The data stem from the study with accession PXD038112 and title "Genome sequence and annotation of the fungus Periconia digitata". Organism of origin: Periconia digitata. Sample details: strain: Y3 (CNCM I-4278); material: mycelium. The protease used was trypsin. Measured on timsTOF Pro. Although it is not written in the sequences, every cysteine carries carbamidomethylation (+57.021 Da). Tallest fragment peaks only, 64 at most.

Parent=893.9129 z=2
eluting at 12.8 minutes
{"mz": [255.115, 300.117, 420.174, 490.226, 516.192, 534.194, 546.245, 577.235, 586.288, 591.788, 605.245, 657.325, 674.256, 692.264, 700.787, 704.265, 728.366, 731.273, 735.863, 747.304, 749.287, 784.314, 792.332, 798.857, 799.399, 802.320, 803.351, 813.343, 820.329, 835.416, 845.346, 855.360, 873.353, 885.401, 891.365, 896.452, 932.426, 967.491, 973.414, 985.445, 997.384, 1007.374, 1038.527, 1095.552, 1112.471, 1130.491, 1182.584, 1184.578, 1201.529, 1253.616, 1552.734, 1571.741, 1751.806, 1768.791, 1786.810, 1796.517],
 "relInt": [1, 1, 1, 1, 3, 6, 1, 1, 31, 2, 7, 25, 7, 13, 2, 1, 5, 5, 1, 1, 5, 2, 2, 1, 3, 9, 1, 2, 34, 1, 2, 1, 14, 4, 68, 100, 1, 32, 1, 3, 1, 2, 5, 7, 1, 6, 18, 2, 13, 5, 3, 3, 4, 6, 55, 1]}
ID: DTTSEASGAAPAAAPAQDR
How sure: confident
Mods: none | Monoisotopic mass: 1785.8129 Da | Precursor error: -0.9 ppm | Protein: RhoGAP-domain-containing protein (PDIGIT_LOCUS7163, A0A9W4UEZ5) | Observed mass: 1785.811 Da
Peak assignments:
| m/z | ion |
|---|---|
| 300.117 | b3-H2O |
| 516.192 | b5-H2O |
| 534.194 | b5 |
| 586.288 | y5 |
| 591.788 | y13++ |
| 605.245 | b6 |
| 657.325 | y6 |
| 674.256 | b7-H2O |
| 692.264 | b7 |
| 728.366 | y7 |
| 731.273 | b8-H2O |
| 749.287 | b8 |
| 792.332 | a9 |
| 799.399 | y8 |
| 802.320 | b9-H2O |
| 820.329 | b9 |
| 873.353 | b10-H2O |
| 885.401 | precursor-NH3++ |
| 891.365 | b10 |
| 896.452 | y9 |
| 967.491 | y10 |
| 1038.527 | y11 |
| 1095.552 | y12 |
| 1112.471 | b13-H2O |
| 1130.491 | b13 |
| 1182.584 | y13 |
| 1201.529 | b14 |
| 1253.616 | y14 |
| 1552.734 | y17-H2O |
| 1786.810 | precursor |